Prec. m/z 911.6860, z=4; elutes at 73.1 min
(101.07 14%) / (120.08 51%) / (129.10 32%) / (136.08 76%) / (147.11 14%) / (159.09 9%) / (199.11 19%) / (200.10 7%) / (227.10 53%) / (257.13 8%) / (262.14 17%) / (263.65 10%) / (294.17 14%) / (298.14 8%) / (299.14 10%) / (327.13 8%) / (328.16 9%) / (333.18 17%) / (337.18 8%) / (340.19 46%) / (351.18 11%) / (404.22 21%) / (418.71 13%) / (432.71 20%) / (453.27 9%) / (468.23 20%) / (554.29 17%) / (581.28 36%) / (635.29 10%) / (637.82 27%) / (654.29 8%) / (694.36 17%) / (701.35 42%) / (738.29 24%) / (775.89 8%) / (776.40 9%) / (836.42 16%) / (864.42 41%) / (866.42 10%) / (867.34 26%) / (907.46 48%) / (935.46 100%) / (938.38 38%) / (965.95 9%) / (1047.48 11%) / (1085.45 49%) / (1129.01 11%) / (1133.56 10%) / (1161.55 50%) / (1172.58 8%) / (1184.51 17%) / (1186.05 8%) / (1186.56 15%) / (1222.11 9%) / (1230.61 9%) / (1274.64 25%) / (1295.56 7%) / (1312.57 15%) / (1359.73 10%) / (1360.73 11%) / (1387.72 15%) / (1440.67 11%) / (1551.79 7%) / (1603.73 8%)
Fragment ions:
m/z 101.07: imm. Q
m/z 120.08: imm. F
m/z 129.10: y1-H2O
m/z 136.08: imm. Y
m/z 147.11: y1
m/z 199.11: internal-PE-CO
m/z 200.10: internal-AQ
m/z 227.10: internal-PE
m/z 257.13: internal-QQ
m/z 262.14: y2
m/z 294.17: b2
m/z 298.14: internal-APE
m/z 299.14: internal-YY-CO
m/z 327.13: internal-YY
m/z 328.16: internal-AQQ
m/z 333.18: y3
m/z 340.19: internal-PEL
m/z 351.18: b5^2
m/z 404.22: y4
m/z 432.71: b6^2
m/z 453.27: internal-PELL
m/z 468.23: b7^2
m/z 554.29: b4
m/z 581.28: b9^2
m/z 635.29: y6
m/z 637.82: b10^2
m/z 694.36: b11^2
m/z 701.35: b5
m/z 738.29: y7
m/z 775.89: b12^2
m/z 776.40: b12^2 M+1
m/z 836.42: a6
m/z 864.42: b6
m/z 867.34: y8
m/z 907.46: a7
m/z 935.46: b7
m/z 938.38: y9
m/z 965.95: y17^2
m/z 1047.48: y18^2
m/z 1085.45: y10
m/z 1129.01: y19^2
m/z 1133.56: a9
m/z 1161.55: b9
m/z 1184.51: y11
m/z 1222.11: b19-NH3^2
m/z 1230.61: b19^2
m/z 1274.64: b10
m/z 1295.56: y12-NH3
m/z 1312.57: y12
m/z 1359.73: a11
m/z 1360.73: a11 M+1
m/z 1387.72: b11
m/z 1440.67: y13
m/z 1603.73: y14
Leading candidate: RHPYFYAPELLYYAQQYKQVFAECCQAADK [very strong]
Modifications: none
Theoretical neutral mass: 3642.7064 Da
Bond coverage: 23 of 29
From protein: Albumin (ALB, A0A6J2DJK1)
Location: 169-198
Species: Zalophus californianus
Order not shown by the fragments: R1-H2, P3-Y4, P8-E9, A14-Q16, C25-Q26

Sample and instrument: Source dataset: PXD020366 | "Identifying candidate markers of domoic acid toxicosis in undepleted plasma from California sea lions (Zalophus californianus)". Source organism: Zalophus californianus. Experimental condition: material: plasma, undepleted. Proteins were cut into peptides with trypsin. Analysis was carried out on Orbitrap Fusion Lumos.